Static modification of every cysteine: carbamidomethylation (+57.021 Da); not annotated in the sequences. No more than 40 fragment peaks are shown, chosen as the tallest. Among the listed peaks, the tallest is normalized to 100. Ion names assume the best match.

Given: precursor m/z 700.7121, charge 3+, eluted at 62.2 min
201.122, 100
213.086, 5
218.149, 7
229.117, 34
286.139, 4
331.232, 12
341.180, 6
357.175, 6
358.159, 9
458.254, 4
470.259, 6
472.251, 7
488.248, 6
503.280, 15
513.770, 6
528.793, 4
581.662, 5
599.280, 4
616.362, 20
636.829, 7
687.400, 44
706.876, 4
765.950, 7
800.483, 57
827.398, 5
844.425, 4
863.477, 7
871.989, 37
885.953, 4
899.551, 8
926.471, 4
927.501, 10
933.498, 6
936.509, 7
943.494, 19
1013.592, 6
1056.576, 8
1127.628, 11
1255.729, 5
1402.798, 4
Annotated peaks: 201.12 a2, 213.09 int(PD), 218.15 y2, 229.12 b2, 286.14 int(LGD), 331.23 y3, 341.18 int(PDK), 357.18 int(ALGD), 358.16 b3, 488.25 int(PDKF), 503.28 y5, 581.66 y16+++, 616.36 y6, 687.40 y7, 765.95 y14++, 800.48 y8, 863.48 y16-NH3++, 871.99 y16++, 899.55 y9, 927.50 y17-H2O++, 936.51 y17++, 1013.59 y10, 1127.63 y11, 1255.73 y12, 1402.80 y13
Putative IDs:
- DIEPDKFKNNVLALGDLAK [near certain]
Calculated mass: 2099.1263 Da; Error: -5.6 ppm; Share of listed intensity explained: 83%; Precursor neutral mass: 2099.114 Da; Order taken from the database: D1-I2, P4-D5, G15-D16, A18-K19

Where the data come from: Digestion was done with trypsin. Instrument: Orbitrap Fusion Lumos, HCD.